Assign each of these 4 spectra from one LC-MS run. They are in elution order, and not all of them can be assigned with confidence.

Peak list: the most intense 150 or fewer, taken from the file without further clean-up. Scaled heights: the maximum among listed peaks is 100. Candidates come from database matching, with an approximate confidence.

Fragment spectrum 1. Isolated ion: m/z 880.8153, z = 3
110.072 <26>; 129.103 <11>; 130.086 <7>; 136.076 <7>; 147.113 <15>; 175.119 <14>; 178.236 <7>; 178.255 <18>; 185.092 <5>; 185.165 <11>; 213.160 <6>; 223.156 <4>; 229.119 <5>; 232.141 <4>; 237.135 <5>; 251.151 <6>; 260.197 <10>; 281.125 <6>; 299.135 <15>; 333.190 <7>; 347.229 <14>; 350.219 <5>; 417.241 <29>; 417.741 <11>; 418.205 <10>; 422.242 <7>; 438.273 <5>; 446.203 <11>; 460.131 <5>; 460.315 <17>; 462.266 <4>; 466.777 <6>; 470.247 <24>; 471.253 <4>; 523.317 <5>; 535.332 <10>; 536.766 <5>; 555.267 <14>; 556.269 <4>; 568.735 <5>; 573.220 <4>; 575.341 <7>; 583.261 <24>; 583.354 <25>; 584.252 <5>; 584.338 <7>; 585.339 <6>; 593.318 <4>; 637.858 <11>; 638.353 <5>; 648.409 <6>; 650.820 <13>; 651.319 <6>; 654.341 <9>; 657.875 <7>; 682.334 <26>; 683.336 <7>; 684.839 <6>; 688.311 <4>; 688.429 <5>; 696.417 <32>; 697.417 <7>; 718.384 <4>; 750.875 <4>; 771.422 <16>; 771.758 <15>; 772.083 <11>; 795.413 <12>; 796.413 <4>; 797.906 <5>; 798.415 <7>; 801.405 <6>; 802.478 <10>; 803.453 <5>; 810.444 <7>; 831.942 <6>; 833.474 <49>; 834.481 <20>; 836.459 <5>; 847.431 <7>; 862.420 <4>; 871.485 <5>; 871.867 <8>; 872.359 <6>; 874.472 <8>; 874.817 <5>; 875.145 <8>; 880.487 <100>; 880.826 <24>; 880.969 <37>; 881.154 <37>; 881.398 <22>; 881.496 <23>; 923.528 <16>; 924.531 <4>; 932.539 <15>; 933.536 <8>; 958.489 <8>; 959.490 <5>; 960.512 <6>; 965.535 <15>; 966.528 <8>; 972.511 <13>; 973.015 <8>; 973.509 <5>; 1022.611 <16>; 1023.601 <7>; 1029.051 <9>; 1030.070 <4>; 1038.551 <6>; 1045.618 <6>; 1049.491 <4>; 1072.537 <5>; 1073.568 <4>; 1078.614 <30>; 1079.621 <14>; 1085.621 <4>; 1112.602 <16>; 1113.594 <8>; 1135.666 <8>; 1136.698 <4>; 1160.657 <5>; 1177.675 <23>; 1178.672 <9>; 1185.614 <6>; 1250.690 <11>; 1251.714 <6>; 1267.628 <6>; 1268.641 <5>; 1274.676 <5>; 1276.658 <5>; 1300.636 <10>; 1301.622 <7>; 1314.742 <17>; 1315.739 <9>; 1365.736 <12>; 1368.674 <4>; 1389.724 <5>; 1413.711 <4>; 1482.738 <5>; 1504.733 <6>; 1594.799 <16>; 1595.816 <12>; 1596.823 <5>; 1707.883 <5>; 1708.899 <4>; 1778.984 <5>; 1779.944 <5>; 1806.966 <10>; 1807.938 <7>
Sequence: VLDTRPQLVIDDGGDLVHLLHTGR selected as M+1
Probability correct: 99%
Modifications: none
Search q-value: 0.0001
Order not shown by the fragments: V1-L2, T4-Q7
Peak annotations: 110.07: Imm-H | 175.12: y1 | 185.17: a2 | 213.16: b2 | 232.14: y2 | 333.19: y3 | 350.22: internal LVH | 417.24: y7^2 | 417.74: y7^2 13C | 438.27: internal PQLV | 462.27: b8^2 | 466.78: y8^2 | 470.25: y4 | 471.25: y4 13C | 523.32: y9^2 | 637.86: y12^2 | 696.42: y6 | 697.42: y6 13C | 771.42: y21^3 | 771.76: y21^3 13C | 797.91: b15^2 | 810.44: b7 | 833.47: y7 | 834.48: y7 13C | 874.47: parent-H2O^3 | 923.53: b8 | 924.53: b8 13C | 932.54: y8 | 933.54: y8 13C | 972.51: b18^2 | 973.02: b18^2 13C | 973.51: b18^2 13C2 | 1022.61: b9 | 1029.05: b19^2 | 1045.62: y9 | 1135.67: b10 | 1160.66: y10 | 1250.69: b11 | 1274.68: y12 | 1365.74: b12 | 1389.72: y13 | 1504.73: y14 | 1594.80: b15 | 1707.88: b16 | 1708.90: b16 13C | 1806.97: b17

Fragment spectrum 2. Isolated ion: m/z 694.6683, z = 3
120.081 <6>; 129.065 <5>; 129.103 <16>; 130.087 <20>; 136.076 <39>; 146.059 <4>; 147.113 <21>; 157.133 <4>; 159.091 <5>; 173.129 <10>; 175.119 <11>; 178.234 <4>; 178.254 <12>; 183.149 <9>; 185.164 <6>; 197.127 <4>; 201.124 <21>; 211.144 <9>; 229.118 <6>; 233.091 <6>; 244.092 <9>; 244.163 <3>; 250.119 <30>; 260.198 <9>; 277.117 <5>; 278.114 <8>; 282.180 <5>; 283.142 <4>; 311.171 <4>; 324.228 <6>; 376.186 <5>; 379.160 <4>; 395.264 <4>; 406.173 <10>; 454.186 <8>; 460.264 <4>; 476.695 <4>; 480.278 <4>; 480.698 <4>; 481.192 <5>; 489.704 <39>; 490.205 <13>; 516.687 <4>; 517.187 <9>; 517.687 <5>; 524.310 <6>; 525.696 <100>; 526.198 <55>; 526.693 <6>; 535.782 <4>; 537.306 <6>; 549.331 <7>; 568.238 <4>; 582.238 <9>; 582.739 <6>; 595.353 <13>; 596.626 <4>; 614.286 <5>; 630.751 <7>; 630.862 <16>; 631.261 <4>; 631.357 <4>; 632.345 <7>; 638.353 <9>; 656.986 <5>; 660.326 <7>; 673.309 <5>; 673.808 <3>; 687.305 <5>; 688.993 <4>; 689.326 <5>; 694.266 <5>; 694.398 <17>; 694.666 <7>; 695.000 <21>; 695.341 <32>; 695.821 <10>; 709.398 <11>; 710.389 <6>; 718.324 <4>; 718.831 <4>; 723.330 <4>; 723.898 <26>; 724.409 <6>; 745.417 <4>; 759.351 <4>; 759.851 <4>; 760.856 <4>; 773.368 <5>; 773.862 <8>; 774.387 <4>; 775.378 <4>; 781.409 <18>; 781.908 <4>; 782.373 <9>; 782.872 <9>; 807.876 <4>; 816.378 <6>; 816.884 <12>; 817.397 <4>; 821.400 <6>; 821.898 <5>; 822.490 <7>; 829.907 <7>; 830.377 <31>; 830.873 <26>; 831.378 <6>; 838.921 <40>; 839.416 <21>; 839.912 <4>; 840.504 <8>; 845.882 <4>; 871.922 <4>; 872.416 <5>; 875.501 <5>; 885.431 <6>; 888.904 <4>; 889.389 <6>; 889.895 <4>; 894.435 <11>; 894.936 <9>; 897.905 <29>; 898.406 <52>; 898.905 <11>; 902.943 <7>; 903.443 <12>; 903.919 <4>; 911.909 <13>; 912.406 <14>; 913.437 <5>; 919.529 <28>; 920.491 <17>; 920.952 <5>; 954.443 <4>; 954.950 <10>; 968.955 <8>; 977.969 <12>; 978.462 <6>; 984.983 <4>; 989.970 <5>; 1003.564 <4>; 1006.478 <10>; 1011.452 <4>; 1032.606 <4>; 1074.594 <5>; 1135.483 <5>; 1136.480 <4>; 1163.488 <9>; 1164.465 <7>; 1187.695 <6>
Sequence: NYQISQYDLPLATGGYLK and a calcium ion in place of two protons (+37.947 Da), position not fixed by the fragments
Probability correct: 90%
Peak annotations: 129.10: y1-H2O | 130.09: y1-NH3 | 136.08: Imm-Y | 147.11: y1 | 250.12: a2 | 260.20: y2 | 278.11: b2 | 282.18: internal PLA | 311.17: y6-NH3^2 | 324.23: internal LPL | 379.16: internal SQY | 395.26: internal LPLA | 406.17: b3 | 460.26: y9^2 | 480.28: y4 | 537.31: y5 | 638.35: y6 | 688.99: parent-NH3^3 | 689.33: parent-NH3^3 13C | 694.67: parent^3 | 709.40: y7 | 773.37: y14-H2O^2 | 773.86: y14-NH3^2 | 782.37: y14^2 | 782.87: y14^2 13C | 829.91: y15-H2O^2 | 838.92: y15^2 | 839.42: y15^2 13C | 839.91: y15^2 13C2 | 894.44: y16-NH3^2 | 894.94: y16-NH3^2 13C | 902.94: y16^2 | 903.44: y16^2 13C | 919.53: y9 | 1032.61: y10 | 1135.48: a9 | 1136.48: a9 13C | 1163.49: b9

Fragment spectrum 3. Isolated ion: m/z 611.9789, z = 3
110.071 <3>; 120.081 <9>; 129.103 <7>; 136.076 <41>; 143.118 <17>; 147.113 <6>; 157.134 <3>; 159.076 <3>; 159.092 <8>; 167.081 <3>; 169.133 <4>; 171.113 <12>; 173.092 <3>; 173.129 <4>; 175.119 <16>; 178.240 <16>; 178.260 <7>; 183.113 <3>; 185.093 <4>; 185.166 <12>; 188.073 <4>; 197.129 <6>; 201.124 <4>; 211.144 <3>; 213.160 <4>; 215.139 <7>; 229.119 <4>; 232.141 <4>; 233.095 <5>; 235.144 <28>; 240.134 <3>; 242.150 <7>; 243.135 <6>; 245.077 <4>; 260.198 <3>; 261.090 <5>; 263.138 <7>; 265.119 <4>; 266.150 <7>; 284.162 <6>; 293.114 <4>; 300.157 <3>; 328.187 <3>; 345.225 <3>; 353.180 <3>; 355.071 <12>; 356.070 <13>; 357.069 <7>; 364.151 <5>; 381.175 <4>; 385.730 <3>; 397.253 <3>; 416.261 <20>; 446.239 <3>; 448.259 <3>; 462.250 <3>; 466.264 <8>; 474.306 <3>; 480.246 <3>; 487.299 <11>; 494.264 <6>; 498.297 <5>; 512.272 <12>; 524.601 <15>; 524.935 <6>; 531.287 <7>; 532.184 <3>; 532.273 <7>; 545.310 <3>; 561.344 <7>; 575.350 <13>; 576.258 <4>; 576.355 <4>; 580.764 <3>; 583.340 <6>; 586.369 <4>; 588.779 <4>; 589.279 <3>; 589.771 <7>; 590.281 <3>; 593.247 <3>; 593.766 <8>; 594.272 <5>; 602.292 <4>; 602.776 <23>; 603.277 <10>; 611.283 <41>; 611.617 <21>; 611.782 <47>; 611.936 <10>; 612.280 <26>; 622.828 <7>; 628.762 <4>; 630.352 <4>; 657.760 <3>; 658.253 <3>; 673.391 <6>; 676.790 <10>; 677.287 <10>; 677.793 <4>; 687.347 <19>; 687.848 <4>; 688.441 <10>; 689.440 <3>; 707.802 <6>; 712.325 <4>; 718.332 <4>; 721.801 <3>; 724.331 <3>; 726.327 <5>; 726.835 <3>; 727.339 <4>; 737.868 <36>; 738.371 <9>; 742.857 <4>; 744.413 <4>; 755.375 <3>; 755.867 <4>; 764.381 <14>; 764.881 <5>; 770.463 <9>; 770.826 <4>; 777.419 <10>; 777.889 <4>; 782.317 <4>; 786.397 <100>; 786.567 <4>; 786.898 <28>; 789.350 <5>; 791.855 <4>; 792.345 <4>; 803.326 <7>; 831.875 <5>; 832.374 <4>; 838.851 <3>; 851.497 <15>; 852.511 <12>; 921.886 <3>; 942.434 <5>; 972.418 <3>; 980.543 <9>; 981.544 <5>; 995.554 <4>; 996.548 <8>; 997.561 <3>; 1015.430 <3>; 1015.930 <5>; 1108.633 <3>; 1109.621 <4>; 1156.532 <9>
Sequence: YVPTEANFIFVDIQR with a sodium ion in place of a proton (+21.982 Da) (unlocalised)
Probability correct: 90%
Peak annotations: 120.08: Imm-F | 136.08: Imm-Y | 175.12: y1 | 235.14: a2 | 263.14: b2 | 266.15: y4^2 | 328.19: internal VDI | 416.26: y3 | 446.24: internal ANFI | 524.60: y13^3 | 524.94: y13^3 13C | 531.29: y4 | 630.35: y5 | 687.35: y11^2 | 687.85: y11^2 13C | 737.87: y12^2 | 738.37: y12^2 13C | 777.42: y6 | 777.89: y13-NH3^2 | 786.40: y13^2 | 786.90: y13^2 13C

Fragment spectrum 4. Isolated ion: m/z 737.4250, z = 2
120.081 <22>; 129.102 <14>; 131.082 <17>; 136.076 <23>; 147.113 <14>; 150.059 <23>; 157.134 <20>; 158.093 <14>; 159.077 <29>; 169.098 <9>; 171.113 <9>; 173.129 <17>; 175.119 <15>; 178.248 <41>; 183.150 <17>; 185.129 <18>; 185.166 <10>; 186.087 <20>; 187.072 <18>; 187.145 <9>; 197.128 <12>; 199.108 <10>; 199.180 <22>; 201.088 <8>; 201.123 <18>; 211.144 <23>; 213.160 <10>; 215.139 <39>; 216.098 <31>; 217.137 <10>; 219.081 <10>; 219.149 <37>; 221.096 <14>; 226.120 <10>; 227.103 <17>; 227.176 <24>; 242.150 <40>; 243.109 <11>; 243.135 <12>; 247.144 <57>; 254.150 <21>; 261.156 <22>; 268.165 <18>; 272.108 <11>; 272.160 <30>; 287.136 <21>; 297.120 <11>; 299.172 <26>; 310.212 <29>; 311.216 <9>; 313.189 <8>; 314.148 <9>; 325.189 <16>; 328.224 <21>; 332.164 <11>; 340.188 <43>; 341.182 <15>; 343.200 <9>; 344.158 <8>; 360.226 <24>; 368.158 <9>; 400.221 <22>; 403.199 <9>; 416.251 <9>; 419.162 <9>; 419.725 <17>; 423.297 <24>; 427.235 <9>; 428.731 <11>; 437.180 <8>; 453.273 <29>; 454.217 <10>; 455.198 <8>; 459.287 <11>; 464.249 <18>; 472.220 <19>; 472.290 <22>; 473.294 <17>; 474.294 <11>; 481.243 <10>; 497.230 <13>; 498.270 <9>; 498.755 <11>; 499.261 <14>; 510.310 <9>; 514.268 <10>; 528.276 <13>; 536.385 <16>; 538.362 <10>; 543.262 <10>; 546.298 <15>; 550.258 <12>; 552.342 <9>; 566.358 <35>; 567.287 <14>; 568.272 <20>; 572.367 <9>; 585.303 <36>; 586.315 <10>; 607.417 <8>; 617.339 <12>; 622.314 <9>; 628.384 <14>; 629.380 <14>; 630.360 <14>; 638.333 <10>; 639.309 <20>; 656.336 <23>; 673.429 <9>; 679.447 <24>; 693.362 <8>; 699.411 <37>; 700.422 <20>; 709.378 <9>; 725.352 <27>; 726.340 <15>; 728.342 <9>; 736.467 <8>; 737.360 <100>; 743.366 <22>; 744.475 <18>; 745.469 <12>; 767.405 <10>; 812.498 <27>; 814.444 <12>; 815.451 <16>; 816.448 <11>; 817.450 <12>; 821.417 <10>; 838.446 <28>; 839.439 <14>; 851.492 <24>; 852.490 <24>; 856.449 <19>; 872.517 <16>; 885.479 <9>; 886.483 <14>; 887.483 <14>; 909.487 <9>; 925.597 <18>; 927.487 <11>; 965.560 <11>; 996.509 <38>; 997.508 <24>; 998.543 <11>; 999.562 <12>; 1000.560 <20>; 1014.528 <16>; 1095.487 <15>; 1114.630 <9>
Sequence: VFIPELLLISQAM
Probability correct: 65%
Peak annotations: 120.08: Imm-F | 150.06: y1 | 219.15: a2 | 221.10: y2 | 247.14: b2 | 360.23: b3 | 419.16: y4-NH3 | 699.41: b6 | 812.50: b7 | 999.56: y9-H2O | 1114.63: y10

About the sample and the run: Derived from Moorella thermoacetica ATCC 39073. Conditions of this sample: strain: ATCC 39073. Peptides were produced with trypsin as the protease. The mass spectrometer used was Orbitrap Fusion Lumos, with HCD as the fragmentation method.